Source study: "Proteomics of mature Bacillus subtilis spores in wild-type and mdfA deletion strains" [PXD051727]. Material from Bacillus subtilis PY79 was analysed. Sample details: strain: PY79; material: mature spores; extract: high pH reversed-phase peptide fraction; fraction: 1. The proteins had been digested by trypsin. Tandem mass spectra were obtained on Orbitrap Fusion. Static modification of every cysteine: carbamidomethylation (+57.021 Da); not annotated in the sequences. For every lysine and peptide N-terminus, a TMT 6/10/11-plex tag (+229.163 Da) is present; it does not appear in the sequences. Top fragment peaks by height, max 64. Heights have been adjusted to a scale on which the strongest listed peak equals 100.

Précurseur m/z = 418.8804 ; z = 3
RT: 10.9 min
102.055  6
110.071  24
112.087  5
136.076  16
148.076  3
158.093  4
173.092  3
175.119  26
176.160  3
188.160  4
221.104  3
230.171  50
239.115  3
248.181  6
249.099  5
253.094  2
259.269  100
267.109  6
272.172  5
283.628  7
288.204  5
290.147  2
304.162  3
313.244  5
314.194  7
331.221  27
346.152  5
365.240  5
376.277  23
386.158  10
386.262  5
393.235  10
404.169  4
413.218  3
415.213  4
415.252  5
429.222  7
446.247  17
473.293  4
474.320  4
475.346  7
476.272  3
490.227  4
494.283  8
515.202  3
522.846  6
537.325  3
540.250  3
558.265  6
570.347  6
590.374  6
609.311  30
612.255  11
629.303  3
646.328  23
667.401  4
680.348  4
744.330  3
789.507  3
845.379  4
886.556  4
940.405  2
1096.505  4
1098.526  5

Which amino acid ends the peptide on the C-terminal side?
Arginine, R.

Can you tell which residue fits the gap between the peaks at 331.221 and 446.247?
Here the gap is 115.026, a match for asparagine (N) with deamidation with its residue mass of 115.027.

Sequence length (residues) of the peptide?
Number of residues: 8.

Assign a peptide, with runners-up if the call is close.
YTDAEN[+0.9840]RR - 0.99

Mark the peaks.
m/z 102.055: immonium E
m/z 112.087: immonium R-NH3
m/z 136.076: immonium Y
m/z 158.093: y1-NH3
m/z 175.119: y1
m/z 230.171: tag ion
m/z 314.194: y2-NH3
m/z 331.221: y2
m/z 365.240: a1
m/z 393.235: b1
m/z 429.222: y3-NH3
m/z 446.247: y3
m/z 476.272: b2-H2O
m/z 494.283: b2
m/z 558.265: y4-NH3
m/z 609.311: b3
m/z 629.303: y5-NH3
m/z 646.328: y5
m/z 680.348: b4
m/z 744.330: y6-NH3
m/z 845.379: y7-NH3

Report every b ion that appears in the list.
b1, b2, b3 and b4.

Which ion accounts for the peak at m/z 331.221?
That peak, m/z 331.221, is y2: the last 2 residues (RR), charge 1+.

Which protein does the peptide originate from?
Cortical fragment-lytic enzyme (sleL, P37531), residues 370 to 377; the same sequence is also encoded elsewhere (other genes: 1).